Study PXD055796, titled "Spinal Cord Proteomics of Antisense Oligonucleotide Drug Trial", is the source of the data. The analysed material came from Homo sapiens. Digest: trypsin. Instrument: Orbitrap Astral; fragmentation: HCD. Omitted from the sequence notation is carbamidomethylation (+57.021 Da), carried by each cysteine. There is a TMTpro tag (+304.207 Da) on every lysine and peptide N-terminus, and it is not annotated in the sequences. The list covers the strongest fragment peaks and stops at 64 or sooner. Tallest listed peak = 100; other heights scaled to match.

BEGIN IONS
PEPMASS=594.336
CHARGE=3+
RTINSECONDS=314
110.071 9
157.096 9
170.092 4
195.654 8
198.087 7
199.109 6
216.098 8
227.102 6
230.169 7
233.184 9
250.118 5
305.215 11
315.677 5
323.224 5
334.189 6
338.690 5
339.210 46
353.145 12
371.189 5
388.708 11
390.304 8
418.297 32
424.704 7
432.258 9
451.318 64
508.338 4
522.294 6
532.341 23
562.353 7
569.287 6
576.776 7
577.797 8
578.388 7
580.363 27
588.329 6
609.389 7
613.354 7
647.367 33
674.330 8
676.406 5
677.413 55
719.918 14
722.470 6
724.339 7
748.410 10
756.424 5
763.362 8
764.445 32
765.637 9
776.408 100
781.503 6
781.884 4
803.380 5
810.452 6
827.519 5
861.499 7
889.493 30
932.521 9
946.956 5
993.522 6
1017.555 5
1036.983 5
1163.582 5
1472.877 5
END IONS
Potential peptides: {"LNDELQSPEK": "99%"}
PTMs: only the fixed ones | Molecular formula: C65[13C]14H131N15[15N]4O26 | Calculated monoisotopic mass: 1779.9864 Da | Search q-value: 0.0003 | From protein: Ankyrin-3 (ANK3, Q12955) | Protein's organism: Homo sapiens | Observed mass: 1779.986 Da
Identified fragments:
int. QS-H2O: 198.087
int. PE-CO: 199.109
int. QS: 216.098
int. PE: 227.102
whole tag: 305.215
y3++: 339.210
int. ELQ: 371.189
a1: 390.304
b1: 418.297
y1: 451.318
b2: 532.341
y2-H2O: 562.353
y2: 580.363
parent-H2O+++: 588.329
b3: 647.367
y3: 677.413
a4: 748.410
y4: 764.445
b4: 776.408
a5: 861.499
b5: 889.493
b6: 1017.555